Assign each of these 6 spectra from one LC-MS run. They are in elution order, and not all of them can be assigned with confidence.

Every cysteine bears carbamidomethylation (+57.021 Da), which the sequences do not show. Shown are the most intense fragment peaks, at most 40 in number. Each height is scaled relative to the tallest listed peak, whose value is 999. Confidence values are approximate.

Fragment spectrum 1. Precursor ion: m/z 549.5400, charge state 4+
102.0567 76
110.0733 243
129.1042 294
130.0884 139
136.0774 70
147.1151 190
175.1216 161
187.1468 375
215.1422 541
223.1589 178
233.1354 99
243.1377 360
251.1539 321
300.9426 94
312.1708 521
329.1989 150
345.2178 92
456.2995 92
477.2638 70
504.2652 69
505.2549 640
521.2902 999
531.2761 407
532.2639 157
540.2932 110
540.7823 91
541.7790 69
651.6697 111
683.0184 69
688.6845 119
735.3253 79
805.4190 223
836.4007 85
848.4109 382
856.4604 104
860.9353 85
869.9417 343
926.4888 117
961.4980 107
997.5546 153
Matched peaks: 147.1151 [y1], 345.2178 [y3], 805.4190 [y13 2+], 869.9417 [y14 2+], 926.4888 [y15 2+], 651.6697 [y16 3+], 243.1377 [b2], 129.1042 [y1-H2O], 130.0884 [y1-NH3], 860.9353 [y14-H2O 2+], 215.1422 [a2], 102.0567 [immonium E], 136.0774 [immonium Y]
Peptide matches:
  IETLEYNSEKKEEEKPTK (confidence 0.90)

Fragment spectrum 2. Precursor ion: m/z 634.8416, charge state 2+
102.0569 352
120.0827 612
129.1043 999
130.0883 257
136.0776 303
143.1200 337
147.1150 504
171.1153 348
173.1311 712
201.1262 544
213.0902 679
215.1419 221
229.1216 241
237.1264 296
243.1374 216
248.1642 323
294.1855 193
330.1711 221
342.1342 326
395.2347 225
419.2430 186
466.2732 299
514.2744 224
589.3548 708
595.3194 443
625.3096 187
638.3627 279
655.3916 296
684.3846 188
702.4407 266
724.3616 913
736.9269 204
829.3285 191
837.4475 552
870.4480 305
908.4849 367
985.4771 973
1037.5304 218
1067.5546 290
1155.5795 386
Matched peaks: none
Peptide matches: no peptide assigned

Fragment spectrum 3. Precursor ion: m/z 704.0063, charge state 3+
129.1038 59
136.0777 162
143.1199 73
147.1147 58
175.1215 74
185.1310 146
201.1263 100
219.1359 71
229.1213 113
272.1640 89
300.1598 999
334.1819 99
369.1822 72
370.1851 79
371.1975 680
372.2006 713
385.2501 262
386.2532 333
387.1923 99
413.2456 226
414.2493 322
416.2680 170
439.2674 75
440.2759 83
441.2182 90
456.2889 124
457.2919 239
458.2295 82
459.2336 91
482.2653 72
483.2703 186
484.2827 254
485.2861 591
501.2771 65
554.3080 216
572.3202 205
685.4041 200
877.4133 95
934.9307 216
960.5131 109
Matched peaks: none
Peptide matches: unassigned

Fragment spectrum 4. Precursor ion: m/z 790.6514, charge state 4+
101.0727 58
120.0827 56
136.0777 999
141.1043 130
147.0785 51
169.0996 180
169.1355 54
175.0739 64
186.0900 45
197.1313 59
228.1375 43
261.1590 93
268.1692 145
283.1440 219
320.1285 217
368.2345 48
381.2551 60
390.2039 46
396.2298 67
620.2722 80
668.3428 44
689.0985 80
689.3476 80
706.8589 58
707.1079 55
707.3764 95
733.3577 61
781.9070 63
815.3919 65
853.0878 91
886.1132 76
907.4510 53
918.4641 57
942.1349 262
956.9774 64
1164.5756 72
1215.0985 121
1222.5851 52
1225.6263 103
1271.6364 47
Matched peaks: none
Peptide matches: none found

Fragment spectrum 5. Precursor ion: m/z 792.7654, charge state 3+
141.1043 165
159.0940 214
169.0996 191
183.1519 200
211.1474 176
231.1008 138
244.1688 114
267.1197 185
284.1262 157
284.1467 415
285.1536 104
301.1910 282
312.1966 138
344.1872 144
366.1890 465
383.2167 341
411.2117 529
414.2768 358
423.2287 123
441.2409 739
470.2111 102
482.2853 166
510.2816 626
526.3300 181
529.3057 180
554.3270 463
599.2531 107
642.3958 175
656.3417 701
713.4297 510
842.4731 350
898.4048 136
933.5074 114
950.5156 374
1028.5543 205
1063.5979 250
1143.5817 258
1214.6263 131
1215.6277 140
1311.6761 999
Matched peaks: none
Peptide matches: no confident match

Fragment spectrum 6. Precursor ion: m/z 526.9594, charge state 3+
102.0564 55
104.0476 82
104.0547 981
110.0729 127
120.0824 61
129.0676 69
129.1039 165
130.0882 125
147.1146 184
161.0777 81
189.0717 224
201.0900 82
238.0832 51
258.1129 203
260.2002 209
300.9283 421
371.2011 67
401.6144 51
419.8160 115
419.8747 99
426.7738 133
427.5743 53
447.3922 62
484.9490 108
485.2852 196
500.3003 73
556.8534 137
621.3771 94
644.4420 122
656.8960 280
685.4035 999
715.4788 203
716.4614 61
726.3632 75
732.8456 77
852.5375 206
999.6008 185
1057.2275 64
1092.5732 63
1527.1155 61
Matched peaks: none
Peptide matches: none found

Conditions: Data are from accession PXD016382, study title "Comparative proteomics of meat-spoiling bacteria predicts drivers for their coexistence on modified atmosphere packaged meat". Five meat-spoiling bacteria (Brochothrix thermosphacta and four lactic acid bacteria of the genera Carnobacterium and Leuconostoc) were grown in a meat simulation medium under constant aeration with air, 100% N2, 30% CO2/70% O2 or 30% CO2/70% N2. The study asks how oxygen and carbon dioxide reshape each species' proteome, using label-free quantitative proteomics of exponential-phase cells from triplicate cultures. Recorded for this sample: material: bacterial cells; medium: meat simulation medium; time: exponential growth phase. Digested with trypsin. The instrument was Q Exactive HF-X, and the fragmentation method was HCD.